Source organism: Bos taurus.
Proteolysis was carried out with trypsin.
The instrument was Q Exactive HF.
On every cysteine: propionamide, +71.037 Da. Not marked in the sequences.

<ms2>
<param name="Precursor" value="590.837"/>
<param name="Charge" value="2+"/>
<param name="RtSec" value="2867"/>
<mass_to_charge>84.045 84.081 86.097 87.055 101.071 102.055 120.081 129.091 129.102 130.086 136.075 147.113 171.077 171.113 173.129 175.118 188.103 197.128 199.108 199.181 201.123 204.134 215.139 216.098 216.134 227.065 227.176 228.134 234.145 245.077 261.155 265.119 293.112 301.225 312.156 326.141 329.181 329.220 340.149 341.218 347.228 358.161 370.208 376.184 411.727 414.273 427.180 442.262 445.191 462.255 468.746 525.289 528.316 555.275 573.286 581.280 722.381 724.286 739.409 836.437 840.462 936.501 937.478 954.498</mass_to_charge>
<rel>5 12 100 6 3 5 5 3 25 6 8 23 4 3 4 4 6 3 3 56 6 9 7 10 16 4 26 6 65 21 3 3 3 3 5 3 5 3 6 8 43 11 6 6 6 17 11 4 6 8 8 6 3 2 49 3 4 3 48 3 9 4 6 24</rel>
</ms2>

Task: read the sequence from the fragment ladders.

The neutral mass calculated from the precursor m/z 590.837 and charge 2+ is 1179.659 Da.

Start at 19.018 (water plus a proton) and follow the y series from the C-terminus:
y1 147.113: +128.095 = K
y2 204.134: +57.021 = G
y4 414.273: +210.139 = a gap that fits L/I + P (order open)
y5 528.316: +114.043 = N
y7 739.409: +211.093 = a gap that fits N + P (order open)
y8 840.462: +101.053 = T
y9 954.498: +114.036 = N
Last y ion to whole peptide (MH+): 226.17 = perhaps L/I + L/I

b series, N-terminal residue first, counted from a proton (1.007):
b2 227.176: +226.169 = perhaps L/I + L/I
b3 341.218: +114.042 = N
b4 442.262: +101.044 = T

Putting the steps together: [226.169 Da]NT[211.093 Da]N[210.139 Da]GK. This is not a full sequence.

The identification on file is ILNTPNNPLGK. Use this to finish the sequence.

The gap of 226.169 is IL, calculated 226.168.
The gap of 211.093 is PN, calculated 211.096.
The gap of 210.139 is PL, calculated 210.137.
The peptide's calculated mass is 1179.661 Da.

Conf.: 0.99
Ions assigned: y1 at 147.113; y2 at 204.134; y4 at 414.273; y5 at 528.316; y7 at 739.409; y7++ at 370.208; y8 at 840.462; y9 at 954.498; b2 at 227.176; b3 at 341.218; b4 at 442.262; y1-H2O at 129.102; y1-NH3 at 130.086; y7-NH3 at 722.381; y8-H2O++ at 411.727; y9-NH3 at 937.478; y9-H2O++ at 468.746; y10-H2O++ at 525.289; a2 at 199.181; int(LG) at 171.113; int(NT-CO) at 188.103; int(TP) at 199.108; int(NT) at 216.098; int(LN) at 228.134; int(LNT) at 329.181; imm K-NH3 at 84.081; imm L/I at 86.097; imm N at 87.055